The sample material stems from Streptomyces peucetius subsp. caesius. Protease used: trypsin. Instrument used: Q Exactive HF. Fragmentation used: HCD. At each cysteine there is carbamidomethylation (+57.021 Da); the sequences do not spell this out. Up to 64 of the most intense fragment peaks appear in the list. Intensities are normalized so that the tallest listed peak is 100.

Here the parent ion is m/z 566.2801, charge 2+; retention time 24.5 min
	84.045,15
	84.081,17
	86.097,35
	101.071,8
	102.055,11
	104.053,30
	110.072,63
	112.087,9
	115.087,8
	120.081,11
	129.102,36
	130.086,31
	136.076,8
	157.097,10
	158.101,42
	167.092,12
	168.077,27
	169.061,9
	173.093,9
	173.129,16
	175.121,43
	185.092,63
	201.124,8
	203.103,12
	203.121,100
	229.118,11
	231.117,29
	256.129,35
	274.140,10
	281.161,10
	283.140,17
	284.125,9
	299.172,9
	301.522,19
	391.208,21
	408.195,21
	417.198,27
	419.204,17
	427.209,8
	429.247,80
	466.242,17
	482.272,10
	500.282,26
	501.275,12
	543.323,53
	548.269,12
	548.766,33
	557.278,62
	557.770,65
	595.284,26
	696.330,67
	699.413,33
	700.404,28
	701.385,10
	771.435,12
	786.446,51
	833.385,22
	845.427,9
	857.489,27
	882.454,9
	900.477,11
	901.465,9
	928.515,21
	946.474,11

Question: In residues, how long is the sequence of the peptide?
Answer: 10 residues.

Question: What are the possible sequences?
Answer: QGLHTESFGR
Match confidence: very strong, 99%

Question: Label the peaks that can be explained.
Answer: 175.121 is y1 +R, 466.242 is y4 +SFG, 595.284 is y5 +E, 696.330 is y6 +T, 833.385 is y7 +H, 417.198 is y7++, 946.474 is y8 +L, 299.172 is b3 +QGL, 408.195 is y7-H2O++, 168.077 is b2-H2O, 169.061 is b2-NH3, 281.161 is b3-H2O, 419.204 is b4-NH3, 101.071 is a1, 557.278 is precursor-H2O++, 557.770 is precursor-NH3++, 84.045 is immonium E-H2O, 86.097 is immonium L/I, 102.055 is immonium E, 110.072 is immonium H, 112.087 is immonium R-NH3, 120.081 is immonium F

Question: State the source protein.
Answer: Phenylacetate-CoA oxygenase subunit PaaC (paaC, A0ABY6ILK2), residues 209 to 218.